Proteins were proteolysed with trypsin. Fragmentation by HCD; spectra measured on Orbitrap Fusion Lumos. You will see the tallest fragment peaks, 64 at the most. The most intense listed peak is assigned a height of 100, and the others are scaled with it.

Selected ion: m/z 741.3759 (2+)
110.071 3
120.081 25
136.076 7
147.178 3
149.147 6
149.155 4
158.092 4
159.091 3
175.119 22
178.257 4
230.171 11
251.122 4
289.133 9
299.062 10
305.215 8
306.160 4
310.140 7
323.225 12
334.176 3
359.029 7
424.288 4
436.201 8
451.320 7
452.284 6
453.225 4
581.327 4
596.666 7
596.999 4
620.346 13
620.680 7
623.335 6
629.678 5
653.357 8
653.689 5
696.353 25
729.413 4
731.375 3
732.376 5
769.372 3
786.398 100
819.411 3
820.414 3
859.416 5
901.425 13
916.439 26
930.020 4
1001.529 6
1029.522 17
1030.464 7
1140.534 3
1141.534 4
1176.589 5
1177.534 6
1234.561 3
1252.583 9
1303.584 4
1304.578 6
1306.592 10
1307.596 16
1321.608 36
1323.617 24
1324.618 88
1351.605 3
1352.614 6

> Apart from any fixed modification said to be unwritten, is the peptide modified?
Yes, it bears a TMTpro tag on the N-terminus.

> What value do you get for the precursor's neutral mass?
A neutral mass of 1480.737 Da follows from (m/z − 1.00728) × 2.

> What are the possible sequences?
- (+304.21)-FEDYGLFMR (prob. 99%)

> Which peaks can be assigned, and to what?
imm. F 120.081; imm. Y 136.076; y1-NH3 158.092; y1 175.119; y2-NH3 289.133; whole tag 305.215; y2 306.160; int. YGL 334.176; a1 424.288; y3-NH3 436.201; b1 452.284; y3 453.225; b2 581.327; y5 623.335; b3 696.353; precursor-H2O++ 732.376; y6-NH3 769.372; y6 786.398; b4 859.416; y7 901.425; b5 916.439; a6 1001.529; b6 1029.522; y8 1030.464; b7 1176.589

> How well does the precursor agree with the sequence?
The m/z should be 741.3745 in theory, so the error is +1.8 ppm.

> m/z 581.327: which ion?
m/z 581.327: b2, the first 2 residues (FE), charge 1+.

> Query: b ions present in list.
b1, b2, b3, b4, b5, b6 and b7.

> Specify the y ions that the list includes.
y1, y2, y3, y5, y6, y7 and y8.